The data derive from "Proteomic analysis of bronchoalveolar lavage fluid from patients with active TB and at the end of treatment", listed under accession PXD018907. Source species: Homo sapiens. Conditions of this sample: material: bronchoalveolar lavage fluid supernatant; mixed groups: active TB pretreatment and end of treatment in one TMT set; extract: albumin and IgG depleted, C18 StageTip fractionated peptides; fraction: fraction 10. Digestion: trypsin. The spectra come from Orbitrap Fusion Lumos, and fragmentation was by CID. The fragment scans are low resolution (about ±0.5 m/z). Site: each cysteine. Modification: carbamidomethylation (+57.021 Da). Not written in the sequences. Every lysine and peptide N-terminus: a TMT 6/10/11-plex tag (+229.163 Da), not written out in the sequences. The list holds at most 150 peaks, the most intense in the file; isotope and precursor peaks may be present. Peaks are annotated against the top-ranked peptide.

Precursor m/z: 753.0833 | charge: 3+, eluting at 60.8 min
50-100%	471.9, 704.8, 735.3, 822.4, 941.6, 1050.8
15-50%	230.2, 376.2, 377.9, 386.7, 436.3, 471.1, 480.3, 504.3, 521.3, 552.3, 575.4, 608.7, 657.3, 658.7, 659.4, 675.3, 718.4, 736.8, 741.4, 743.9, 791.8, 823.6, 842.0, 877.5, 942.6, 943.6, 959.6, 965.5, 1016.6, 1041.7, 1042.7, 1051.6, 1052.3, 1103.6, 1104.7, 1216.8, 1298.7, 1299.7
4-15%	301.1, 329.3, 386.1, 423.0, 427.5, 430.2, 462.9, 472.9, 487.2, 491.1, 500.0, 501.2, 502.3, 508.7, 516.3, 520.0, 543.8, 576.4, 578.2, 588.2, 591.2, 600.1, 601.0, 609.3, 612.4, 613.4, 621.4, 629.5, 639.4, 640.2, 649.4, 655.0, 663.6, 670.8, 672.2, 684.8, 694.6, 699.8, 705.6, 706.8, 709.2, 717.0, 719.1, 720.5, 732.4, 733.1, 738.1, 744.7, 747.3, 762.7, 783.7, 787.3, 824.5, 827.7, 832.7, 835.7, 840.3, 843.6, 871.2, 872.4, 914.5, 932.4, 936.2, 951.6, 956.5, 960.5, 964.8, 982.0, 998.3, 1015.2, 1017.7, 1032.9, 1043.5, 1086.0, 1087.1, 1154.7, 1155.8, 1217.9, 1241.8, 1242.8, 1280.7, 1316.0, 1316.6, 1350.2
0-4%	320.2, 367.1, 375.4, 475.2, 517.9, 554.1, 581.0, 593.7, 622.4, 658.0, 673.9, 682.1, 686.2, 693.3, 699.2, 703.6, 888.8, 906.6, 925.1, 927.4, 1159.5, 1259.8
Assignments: 329.3 b1; 376.2 y1; 430.2 b2; 436.3 b7^2; 471.9 b8^2; 480.3 y6^2; 501.2 b3; 502.3 b3 iso1; 504.3 y2; 521.3 b9^2; 575.4 y3; 576.4 y3 iso1; 578.2 b10^2; 588.2 b4; 612.4 b11-H2O^2; 658.7 y10^2; 675.3 b5; 718.4 b13^2 or y4-NH3; 735.3 y4; 743.9 y12^2; 747.3 p-H2O^3; 822.4 y5; 823.6 y5 iso1; 835.7 y14^2; 842.0 b15^2; 877.5 b16^2; 941.6 b17^2; 959.6 y6; 960.5 y6 iso1; 1016.6 y7; 1017.7 y7 iso1; 1041.7 b9; 1042.7 b9 iso1; 1103.6 y8; 1104.7 y8 iso1; 1154.7 b10; 1155.8 b10 iso1; 1216.8 y9; 1217.9 y9 iso1; 1241.8 b11; 1242.8 b11 iso1; 1298.7 b12; 1299.7 b12 iso1
Call: VTASSPVAVLSGHSCAQK [very strong]
Chemical formula: C91[13C]8H167N25[15N]2O30S
Precursor error: -0.9 ppm
Explained intensity: 50%
Bonds covered: 17 of 17
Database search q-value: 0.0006
Protein's organism: Homo sapiens